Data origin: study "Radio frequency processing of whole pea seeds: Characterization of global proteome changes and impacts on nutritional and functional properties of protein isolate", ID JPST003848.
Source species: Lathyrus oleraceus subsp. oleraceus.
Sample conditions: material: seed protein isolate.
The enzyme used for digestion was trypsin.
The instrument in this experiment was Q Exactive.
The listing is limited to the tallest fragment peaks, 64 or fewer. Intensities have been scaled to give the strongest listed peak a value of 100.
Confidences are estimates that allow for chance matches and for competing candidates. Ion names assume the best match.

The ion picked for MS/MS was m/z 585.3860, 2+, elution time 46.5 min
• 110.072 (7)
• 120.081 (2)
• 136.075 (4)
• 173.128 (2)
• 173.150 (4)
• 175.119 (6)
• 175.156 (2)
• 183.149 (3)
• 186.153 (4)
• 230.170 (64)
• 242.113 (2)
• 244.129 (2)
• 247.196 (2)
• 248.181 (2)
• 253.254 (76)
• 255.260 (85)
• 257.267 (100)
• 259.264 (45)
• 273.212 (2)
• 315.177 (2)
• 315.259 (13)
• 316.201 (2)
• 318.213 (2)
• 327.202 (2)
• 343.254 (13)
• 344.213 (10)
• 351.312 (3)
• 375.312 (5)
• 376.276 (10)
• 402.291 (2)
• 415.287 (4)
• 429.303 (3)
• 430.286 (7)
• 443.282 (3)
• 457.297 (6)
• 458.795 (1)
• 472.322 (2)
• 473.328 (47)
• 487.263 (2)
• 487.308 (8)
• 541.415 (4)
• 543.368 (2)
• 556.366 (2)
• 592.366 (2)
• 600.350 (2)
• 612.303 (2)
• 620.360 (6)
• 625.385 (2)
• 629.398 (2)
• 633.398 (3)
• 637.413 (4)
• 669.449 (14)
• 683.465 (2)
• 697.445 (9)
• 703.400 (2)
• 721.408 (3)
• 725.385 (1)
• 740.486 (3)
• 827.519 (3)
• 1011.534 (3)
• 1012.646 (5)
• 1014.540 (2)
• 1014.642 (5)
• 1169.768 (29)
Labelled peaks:
m/z 376.276: y1 +K(+229.16)
m/z 473.328: y2 +P
m/z 683.465: y4 +PI
m/z 740.486: y5 +G
m/z 827.519: y6 +S
m/z 343.254: b1 +(+229.16)-L
m/z 430.286: b2 +S
m/z 487.308: b3 +G
m/z 697.445: b5 +PI
m/z 315.259: a1
m/z 402.291: a2
m/z 669.449: a5
m/z 1169.768: p
m/z 230.170: intact tag
Best match: (+229.16)-LSGPIPK(+229.16)
Estimated probability: 85%
Alternative assignments: (+229.16)-LSGPLPK(+229.16), probability 10%
The I/L forms fit the peaks equally well.
Modified residues: a TMT 6/10/11-plex tag on the N-terminus and a TMT 6/10/11-plex tag on K7; Chemical formula: C49[13C]8H98N10[15N]2O13; Mass error: -0.9 ppm; Intensity explained: 34%; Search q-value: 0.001; Residues the ladder does not order: P4-I5